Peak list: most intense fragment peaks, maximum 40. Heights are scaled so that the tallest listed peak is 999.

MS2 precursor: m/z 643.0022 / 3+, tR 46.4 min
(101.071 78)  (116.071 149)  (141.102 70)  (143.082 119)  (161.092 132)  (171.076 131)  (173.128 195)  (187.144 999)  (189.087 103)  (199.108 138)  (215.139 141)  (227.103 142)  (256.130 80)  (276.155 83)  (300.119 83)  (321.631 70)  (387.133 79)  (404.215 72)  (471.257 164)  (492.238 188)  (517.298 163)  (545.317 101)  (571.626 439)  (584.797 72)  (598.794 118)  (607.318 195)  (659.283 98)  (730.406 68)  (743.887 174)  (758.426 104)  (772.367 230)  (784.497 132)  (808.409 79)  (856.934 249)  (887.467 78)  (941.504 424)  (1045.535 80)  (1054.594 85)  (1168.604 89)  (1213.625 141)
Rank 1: TLPEC[Carbamidomethyl]SK[Carbamidomethyl]LPNNVLQEK
How sure: 75%
Neutral mass: 1925.985 Da
Fragment matches:
y2 276.155
y3 404.215
y4 517.298
y6 730.406
y8 941.504
y8^2 471.257
y9 1054.594
y12^2 743.887
y13^2 808.409
y14^2 856.934
y14^3 571.626
b2 215.139
a2 187.144
PE-28 internal 199.108
PE internal 227.103
PEC[Carbamidomethyl] internal 387.133
PEC[Carbamidomethyl]SK[Carbamidomethyl] internal 659.283
PEC[Carbamidomethyl]SK[Carbamidomethyl]L internal 772.367
imm. Q 101.071

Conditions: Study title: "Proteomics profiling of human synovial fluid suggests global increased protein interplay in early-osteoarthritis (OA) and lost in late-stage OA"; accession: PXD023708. The sample was sourced from Homo sapiens. Hyaluronidase treatment, MARS Hu7 depletion, reduction/alkylation, ethanol precipitation, trypsin digestion, 30 kDa filter and C18 cleanup, iRT spike-in; EASY-nLC 1000 nano C18 125 min gradient on Q Exactive HF-X, DIA and DDA. Sample details: material: synovial fluid; clinical group: knee osteoarthritis. The proteins were cleaved with trypsin. Spectra from Q Exactive HF-X, fragmentation method HCD.